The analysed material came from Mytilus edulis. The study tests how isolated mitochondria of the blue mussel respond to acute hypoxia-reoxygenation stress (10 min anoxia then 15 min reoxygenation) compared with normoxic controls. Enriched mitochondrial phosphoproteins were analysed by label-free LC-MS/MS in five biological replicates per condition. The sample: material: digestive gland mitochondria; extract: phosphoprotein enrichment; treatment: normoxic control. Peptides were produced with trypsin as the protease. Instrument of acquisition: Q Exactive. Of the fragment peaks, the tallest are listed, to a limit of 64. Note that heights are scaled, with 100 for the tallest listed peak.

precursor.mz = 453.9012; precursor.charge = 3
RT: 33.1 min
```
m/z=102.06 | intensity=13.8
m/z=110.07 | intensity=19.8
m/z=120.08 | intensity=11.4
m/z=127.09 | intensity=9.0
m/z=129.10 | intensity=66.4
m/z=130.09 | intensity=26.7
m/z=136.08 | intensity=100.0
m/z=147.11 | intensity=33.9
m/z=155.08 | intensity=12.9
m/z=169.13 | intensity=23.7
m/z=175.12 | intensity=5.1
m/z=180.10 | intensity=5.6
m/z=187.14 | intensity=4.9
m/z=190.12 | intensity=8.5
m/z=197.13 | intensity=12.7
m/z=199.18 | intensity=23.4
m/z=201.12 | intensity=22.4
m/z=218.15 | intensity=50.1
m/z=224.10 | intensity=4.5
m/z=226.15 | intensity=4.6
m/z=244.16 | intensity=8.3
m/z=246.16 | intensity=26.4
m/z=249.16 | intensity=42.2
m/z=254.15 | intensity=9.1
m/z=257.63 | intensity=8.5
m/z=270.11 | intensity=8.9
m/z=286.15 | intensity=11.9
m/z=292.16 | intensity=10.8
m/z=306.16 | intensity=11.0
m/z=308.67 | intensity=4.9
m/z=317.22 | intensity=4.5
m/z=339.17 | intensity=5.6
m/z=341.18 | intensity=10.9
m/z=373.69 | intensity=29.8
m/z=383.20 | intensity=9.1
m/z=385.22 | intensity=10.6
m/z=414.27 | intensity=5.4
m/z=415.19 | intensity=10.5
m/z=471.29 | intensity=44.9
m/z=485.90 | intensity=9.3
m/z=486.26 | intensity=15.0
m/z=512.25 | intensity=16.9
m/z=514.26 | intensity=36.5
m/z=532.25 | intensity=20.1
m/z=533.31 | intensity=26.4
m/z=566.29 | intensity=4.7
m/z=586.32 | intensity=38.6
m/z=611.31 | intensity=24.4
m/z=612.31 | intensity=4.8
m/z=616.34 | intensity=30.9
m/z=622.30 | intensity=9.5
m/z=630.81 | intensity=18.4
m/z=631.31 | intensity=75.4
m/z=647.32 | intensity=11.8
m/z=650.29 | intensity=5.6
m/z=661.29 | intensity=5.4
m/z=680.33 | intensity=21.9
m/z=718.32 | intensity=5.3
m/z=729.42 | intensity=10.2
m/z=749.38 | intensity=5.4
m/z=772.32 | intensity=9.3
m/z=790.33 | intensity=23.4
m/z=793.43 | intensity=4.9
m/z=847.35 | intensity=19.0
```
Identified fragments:
imm E	102.06
y1-H2O	129.10
y1-NH3	130.09
imm Y	136.08
y1	147.11
a2	201.12
y2	218.15
GPV internal	254.15
b4^2	257.63
DGP internal	270.11
b5^2	306.16
y3	317.22
REP internal	383.20
b3	385.22
y4	414.27
ERE internal	415.19
y5	471.29
a4	486.26
EREP internal	512.25
b4	514.26
y10^2	566.29
y6	586.32
b5	611.31
y11-NH3^2	622.30
y11^2	630.81
y7	749.38
Candidate: VEREPYDGPVAK, confident
Mods: none
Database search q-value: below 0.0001
Residues the ladder does not order: none